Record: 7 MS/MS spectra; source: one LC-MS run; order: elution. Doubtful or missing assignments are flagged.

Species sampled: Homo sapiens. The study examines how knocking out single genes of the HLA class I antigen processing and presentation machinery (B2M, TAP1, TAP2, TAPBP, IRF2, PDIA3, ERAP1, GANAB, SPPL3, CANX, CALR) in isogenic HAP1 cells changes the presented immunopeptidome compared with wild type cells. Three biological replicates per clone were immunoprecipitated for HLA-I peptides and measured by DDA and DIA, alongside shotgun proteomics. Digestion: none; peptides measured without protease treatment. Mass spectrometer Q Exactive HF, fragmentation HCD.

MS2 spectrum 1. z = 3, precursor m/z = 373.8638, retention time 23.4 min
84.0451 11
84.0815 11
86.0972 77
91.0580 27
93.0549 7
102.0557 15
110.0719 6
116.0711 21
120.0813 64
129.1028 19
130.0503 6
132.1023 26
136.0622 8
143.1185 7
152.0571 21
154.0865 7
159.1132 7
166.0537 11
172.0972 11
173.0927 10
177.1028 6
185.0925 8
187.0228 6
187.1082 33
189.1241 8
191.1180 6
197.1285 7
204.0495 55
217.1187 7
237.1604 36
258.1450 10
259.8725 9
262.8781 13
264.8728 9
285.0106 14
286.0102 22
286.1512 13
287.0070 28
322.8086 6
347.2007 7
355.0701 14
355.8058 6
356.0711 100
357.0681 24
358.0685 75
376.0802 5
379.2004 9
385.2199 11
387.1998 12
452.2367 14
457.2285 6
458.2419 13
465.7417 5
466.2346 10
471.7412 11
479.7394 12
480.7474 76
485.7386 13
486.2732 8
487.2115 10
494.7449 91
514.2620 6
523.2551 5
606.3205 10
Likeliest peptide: REVESRSSGL
Reliability: very high
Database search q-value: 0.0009 | Measured neutral mass: 1118.570 Da
Peak assignments:
84.0451 11 immonium E-H2O
84.0815 11 ?
86.0972 77 immonium L/I
91.0580 27 ?
93.0549 7 ?
102.0557 15 immonium E
110.0719 6 ?
116.0711 21 ?
120.0813 64 ?
129.1028 19 ?
130.0503 6 ?
132.1023 26 y1+
136.0622 8 ?
143.1185 7 ?
152.0571 21 ?
154.0865 7 ?
159.1132 7 ?
166.0537 11 ?
172.0972 11 ?
173.0927 10 ?
177.1028 6 ?
185.0925 8 ?
187.0228 6 ?
187.1082 33 ?
189.1241 8 y2+
191.1180 6 ?
197.1285 7 ?
204.0495 55 ?
217.1187 7 ?
237.1604 36 ?
258.1450 10 y3-H2O+
259.8725 9 ?
262.8781 13 ?
264.8728 9 ?
285.0106 14 ?
286.0102 22 ?
286.1512 13 b2+
287.0070 28 ?
322.8086 6 ?
347.2007 7 ?
355.0701 14 ?
355.8058 6 ?
356.0711 100 ?
357.0681 24 ?
358.0685 75 ?
376.0802 5 ?
379.2004 9 b6++
385.2199 11 b3+
387.1998 12 ?
452.2367 14 ?
457.2285 6 b8-H2O++
458.2419 13 ?
465.7417 5 ?
466.2346 10 b8++
471.7412 11 ?
479.7394 12 ?
480.7474 76 ?
485.7386 13 b9-H2O++
486.2732 8 ?
487.2115 10 ?
494.7449 91 b9++
514.2620 6 b4+
523.2551 5 ?
606.3205 10 y6+

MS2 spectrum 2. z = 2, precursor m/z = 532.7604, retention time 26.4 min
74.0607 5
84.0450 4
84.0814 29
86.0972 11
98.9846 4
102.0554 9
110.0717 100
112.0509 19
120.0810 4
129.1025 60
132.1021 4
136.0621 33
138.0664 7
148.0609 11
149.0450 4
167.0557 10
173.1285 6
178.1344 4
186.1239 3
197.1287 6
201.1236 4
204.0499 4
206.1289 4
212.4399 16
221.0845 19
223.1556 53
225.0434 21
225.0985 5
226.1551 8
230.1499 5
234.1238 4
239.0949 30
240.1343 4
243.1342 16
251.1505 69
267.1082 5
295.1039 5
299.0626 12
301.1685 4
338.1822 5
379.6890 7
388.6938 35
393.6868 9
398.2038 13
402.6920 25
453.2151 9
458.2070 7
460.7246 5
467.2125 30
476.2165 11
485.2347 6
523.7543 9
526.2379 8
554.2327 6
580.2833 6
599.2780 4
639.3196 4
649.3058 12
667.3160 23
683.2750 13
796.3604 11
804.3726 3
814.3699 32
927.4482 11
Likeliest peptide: HLSQNSHEL
Reliability: very high
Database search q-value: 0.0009 | Measured neutral mass: 1063.506 Da
Peak assignments:
74.0607 5 ?
84.0450 4 immonium E-H2O
84.0814 29 ?
86.0972 11 immonium L/I
98.9846 4 ?
102.0554 9 immonium E
110.0717 100 immonium H
112.0509 19 ?
120.0810 4 ?
129.1025 60 ?
132.1021 4 y1+
136.0621 33 ?
138.0664 7 ?
148.0609 11 ?
149.0450 4 ?
167.0557 10 ?
173.1285 6 int LS-CO
178.1344 4 ?
186.1239 3 ?
197.1287 6 ?
201.1236 4 int LS
204.0499 4 ?
206.1289 4 ?
212.4399 16 ?
221.0845 19 ?
223.1556 53 a2+
225.0434 21 ?
225.0985 5 int SH
226.1551 8 ?
230.1499 5 ?
234.1238 4 ?
239.0949 30 ?
240.1343 4 ?
243.1342 16 y2-H2O+
251.1505 69 b2+
267.1082 5 int HE
295.1039 5 ?
299.0626 12 ?
301.1685 4 ?
338.1822 5 b3+
379.6890 7 ?
388.6938 35 ?
393.6868 9 b7-H2O++
398.2038 13 y3+
402.6920 25 b7++
453.2151 9 ?
458.2070 7 b8-H2O++
460.7246 5 ?
467.2125 30 b8++
476.2165 11 ?
485.2347 6 y4+
523.7543 9 precursor-H2O++
526.2379 8 ?
554.2327 6 ?
580.2833 6 b5+
599.2780 4 y5+
639.3196 4 a6+
649.3058 12 b6-H2O+
667.3160 23 b6+
683.2750 13 ?
796.3604 11 y7-H2O+
804.3726 3 b7+
814.3699 32 y7+
927.4482 11 y8+

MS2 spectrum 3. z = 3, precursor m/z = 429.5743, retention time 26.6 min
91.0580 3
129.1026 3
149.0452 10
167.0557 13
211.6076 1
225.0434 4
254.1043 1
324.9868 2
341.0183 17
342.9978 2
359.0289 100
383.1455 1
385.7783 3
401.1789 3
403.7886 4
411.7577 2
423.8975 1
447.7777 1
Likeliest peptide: REDLEKKQQL
Reliability: low
Measured neutral mass: 1285.701 Da
Peak assignments:
91.0580 3 ?
129.1026 3 ?
149.0452 10 ?
167.0557 13 ?
211.6076 1 ?
225.0434 4 ?
254.1043 1 ?
324.9868 2 ?
341.0183 17 ?
342.9978 2 ?
359.0289 100 ?
383.1455 1 ?
385.7783 3 ?
401.1789 3 b3+
403.7886 4 ?
411.7577 2 ?
423.8975 1 precursor-NH3+++
447.7777 1 ?

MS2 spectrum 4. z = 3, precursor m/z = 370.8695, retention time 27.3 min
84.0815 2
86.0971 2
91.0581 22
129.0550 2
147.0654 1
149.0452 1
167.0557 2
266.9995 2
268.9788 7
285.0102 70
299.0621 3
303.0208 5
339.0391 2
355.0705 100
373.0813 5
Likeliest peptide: KEEEVHARL
Reliability: low
Measured neutral mass: 1109.587 Da
Peak assignments:
84.0815 2 immonium K-NH3
86.0971 2 immonium L/I
91.0581 22 ?
129.0550 2 ?
147.0654 1 ?
149.0452 1 ?
167.0557 2 ?
266.9995 2 ?
268.9788 7 ?
285.0102 70 ?
299.0621 3 ?
303.0208 5 ?
339.0391 2 ?
355.0705 100 ?
373.0813 5 ?

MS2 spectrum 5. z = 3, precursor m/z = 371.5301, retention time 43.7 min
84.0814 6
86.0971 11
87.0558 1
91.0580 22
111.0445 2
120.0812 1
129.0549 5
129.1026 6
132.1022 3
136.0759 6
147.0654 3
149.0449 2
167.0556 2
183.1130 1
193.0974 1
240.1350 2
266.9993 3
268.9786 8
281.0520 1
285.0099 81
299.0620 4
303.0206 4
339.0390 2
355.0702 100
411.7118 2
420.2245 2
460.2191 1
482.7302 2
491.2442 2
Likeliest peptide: KEFKNGYNL
Reliability: low
Measured neutral mass: 1111.568 Da
Peak assignments:
84.0814 6 immonium K-NH3
86.0971 11 immonium L/I
87.0558 1 immonium N
91.0580 22 ?
111.0445 2 ?
120.0812 1 immonium F
129.0549 5 ?
129.1026 6 ?
132.1022 3 y1+
136.0759 6 immonium Y
147.0654 3 ?
149.0449 2 ?
167.0556 2 ?
183.1130 1 ?
193.0974 1 ?
240.1350 2 b2-H2O+
266.9993 3 ?
268.9786 8 ?
281.0520 1 ?
285.0099 81 ?
299.0620 4 ?
303.0206 4 ?
339.0390 2 ?
355.0702 100 ?
411.7118 2 ?
420.2245 2 ?
460.2191 1 ?
482.7302 2 b8-NH3++
491.2442 2 b8++

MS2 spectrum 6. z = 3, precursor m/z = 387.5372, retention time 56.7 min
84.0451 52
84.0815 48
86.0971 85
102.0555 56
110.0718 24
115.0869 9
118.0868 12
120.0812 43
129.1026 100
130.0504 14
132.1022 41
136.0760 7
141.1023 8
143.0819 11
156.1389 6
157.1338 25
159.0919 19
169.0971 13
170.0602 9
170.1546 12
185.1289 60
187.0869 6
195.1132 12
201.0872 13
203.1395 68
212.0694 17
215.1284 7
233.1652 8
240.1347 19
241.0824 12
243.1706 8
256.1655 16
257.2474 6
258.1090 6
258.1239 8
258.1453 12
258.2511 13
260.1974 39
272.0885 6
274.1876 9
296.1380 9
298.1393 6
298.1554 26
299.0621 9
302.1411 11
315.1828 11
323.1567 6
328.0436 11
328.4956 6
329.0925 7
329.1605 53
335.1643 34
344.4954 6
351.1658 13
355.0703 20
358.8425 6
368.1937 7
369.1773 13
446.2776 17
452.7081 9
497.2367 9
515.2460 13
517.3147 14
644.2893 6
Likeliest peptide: KEQEEAWKL
Reliability: very high
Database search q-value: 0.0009 | Measured neutral mass: 1159.590 Da
Peak assignments:
84.0451 52 immonium E-H2O
84.0815 48 immonium K-NH3
86.0971 85 immonium L/I
102.0555 56 immonium E
110.0718 24 ?
115.0869 9 ?
118.0868 12 ?
120.0812 43 ?
129.1026 100 ?
130.0504 14 ?
132.1022 41 y1+
136.0760 7 ?
141.1023 8 ?
143.0819 11 ?
156.1389 6 ?
157.1338 25 ?
159.0919 19 immonium W
169.0971 13 ?
170.0602 9 ?
170.1546 12 ?
185.1289 60 ?
187.0869 6 ?
195.1132 12 ?
201.0872 13 ?
203.1395 68 ?
212.0694 17 ?
215.1284 7 y3-NH3++
233.1652 8 ?
240.1347 19 b2-H2O+
241.0824 12 ?
243.1706 8 y2-NH3+
256.1655 16 ?
257.2474 6 ?
258.1090 6 ?
258.1239 8 b4++
258.1453 12 b2+
258.2511 13 ?
260.1974 39 y2+
272.0885 6 ?
274.1876 9 ?
296.1380 9 ?
298.1393 6 ?
298.1554 26 ?
299.0621 9 ?
302.1411 11 ?
315.1828 11 ?
323.1567 6 ?
328.0436 11 ?
328.4956 6 ?
329.0925 7 ?
329.1605 53 ?
335.1643 34 ?
344.4954 6 ?
351.1658 13 ?
355.0703 20 ?
358.8425 6 ?
368.1937 7 b3-H2O+
369.1773 13 b3-NH3+
446.2776 17 y3+
452.7081 9 ?
497.2367 9 b4-H2O+
515.2460 13 b4+
517.3147 14 y4+
644.2893 6 b5+

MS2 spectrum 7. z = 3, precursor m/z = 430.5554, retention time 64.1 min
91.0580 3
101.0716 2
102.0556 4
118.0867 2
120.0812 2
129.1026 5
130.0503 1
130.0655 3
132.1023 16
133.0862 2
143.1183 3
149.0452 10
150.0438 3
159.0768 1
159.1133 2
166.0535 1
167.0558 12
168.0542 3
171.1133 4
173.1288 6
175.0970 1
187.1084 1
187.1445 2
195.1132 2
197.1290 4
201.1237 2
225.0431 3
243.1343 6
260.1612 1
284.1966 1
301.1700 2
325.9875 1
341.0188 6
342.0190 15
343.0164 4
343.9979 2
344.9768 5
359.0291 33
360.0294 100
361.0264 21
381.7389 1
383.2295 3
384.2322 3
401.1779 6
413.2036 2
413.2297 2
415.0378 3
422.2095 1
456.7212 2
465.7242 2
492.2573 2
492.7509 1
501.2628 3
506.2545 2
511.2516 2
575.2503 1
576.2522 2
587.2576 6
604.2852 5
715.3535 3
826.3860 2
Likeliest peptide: REDWKQSVEL
Reliability: high
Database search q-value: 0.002 | Measured neutral mass: 1288.644 Da
Peak assignments:
91.0580 3 ?
101.0716 2 immonium Q
102.0556 4 immonium E
118.0867 2 ?
120.0812 2 ?
129.1026 5 ?
130.0503 1 ?
130.0655 3 ?
132.1023 16 y1+
133.0862 2 ?
143.1183 3 ?
149.0452 10 ?
150.0438 3 ?
159.0768 1 ?
159.1133 2 ?
166.0535 1 ?
167.0558 12 ?
168.0542 3 ?
171.1133 4 ?
173.1288 6 ?
175.0970 1 ?
187.1084 1 ?
187.1445 2 ?
195.1132 2 ?
197.1290 4 ?
201.1237 2 ?
225.0431 3 ?
243.1343 6 y2-H2O+
260.1612 1 ?
284.1966 1 ?
301.1700 2 ?
325.9875 1 ?
341.0188 6 ?
342.0190 15 ?
343.0164 4 ?
343.9979 2 ?
344.9768 5 ?
359.0291 33 ?
360.0294 100 ?
361.0264 21 ?
381.7389 1 ?
383.2295 3 ?
384.2322 3 ?
401.1779 6 b3+
413.2036 2 b6-H2O++
413.2297 2 ?
415.0378 3 ?
422.2095 1 b6++
456.7212 2 b7-H2O++
465.7242 2 b7++
492.2573 2 ?
492.7509 1 ?
501.2628 3 ?
506.2545 2 b8-H2O++
511.2516 2 ?
575.2503 1 ?
576.2522 2 ?
587.2576 6 b4+
604.2852 5 ?
715.3535 3 b5+
826.3860 2 b6-NH3+